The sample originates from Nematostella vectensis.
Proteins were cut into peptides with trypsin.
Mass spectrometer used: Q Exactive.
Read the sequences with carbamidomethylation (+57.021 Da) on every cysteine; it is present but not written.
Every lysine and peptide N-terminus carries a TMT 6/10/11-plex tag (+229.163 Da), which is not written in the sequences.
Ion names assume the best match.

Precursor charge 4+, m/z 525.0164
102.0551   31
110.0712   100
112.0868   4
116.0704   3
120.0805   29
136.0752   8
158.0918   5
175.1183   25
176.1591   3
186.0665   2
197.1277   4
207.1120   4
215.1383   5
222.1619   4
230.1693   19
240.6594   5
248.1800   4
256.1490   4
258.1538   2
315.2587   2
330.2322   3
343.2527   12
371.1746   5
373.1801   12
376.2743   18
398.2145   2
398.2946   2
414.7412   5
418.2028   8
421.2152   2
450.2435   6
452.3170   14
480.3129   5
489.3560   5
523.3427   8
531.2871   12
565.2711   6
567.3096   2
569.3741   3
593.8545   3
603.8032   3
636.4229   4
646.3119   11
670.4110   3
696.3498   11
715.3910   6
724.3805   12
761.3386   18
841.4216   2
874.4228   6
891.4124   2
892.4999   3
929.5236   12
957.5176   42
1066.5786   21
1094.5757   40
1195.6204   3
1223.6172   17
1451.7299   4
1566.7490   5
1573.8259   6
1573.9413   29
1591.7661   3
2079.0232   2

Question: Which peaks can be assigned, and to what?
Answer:
m/z 102.0551: imm. E
m/z 110.0712: imm. H
m/z 112.0868: imm. R-17
m/z 158.0918: y1-17
m/z 175.1183: y1
m/z 230.1693: whole tag
m/z 414.7412: b5^2
m/z 418.2028: y3
m/z 531.2871: y4
m/z 603.8032: b8-17^2
m/z 646.3119: y5
m/z 715.3910: b4
m/z 761.3386: y6
m/z 874.4228: y7
m/z 929.5236: a6
m/z 957.5176: b6
m/z 1066.5786: a7
m/z 1094.5757: b7
m/z 1195.6204: a8
m/z 1223.6172: b8
m/z 1451.7299: b10
m/z 1566.7490: b11

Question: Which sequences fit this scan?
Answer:
  ARQ[Deamidated]ELEHELDDLNER: 95%

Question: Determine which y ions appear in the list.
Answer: y1, y3, y4, y5, y6 and y7.

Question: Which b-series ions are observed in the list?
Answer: b4, b5, b6, b7, b8, b10 and b11.